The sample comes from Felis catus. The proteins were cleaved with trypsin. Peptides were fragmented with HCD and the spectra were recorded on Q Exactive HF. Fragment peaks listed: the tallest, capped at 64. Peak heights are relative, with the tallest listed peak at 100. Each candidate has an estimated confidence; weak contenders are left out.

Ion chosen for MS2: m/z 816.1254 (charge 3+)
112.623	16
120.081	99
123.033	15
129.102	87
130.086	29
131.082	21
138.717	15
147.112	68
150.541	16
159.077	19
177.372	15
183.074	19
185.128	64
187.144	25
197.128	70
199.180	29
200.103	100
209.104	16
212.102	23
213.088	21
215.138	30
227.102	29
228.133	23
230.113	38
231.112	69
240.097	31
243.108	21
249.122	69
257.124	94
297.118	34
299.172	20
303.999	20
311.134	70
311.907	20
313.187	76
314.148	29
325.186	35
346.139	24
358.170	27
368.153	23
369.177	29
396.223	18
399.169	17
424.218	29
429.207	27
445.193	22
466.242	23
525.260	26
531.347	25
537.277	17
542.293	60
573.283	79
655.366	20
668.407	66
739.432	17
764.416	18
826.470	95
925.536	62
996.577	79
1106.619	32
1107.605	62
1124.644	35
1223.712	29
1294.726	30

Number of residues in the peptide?
24 residues in total.

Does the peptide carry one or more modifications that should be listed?
The answer is no.

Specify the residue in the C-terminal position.
That is lysine (K).

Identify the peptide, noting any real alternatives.
ITQQAIIAQNAAVQAVSAHASILK (confidence 99%)

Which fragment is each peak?
mz,ion
129.102,y1-H2O
130.086,y1-NH3
147.112,y1
187.144,y3^2+
197.128,b2-H2O
215.138,b2
257.124,NAA internal
299.172,AVQ internal
313.187,QAI internal
325.186,b3-H2O
358.170,TQQ internal
429.207,TQQA internal
525.260,b5-NH3
531.347,y5
542.293,b5
655.366,b6
668.407,y6
739.432,y7
826.470,y8
925.536,y9
996.577,y10
1106.619,y11-H2O
1107.605,y11-NH3
1124.644,y11
1223.712,y12
1294.726,y13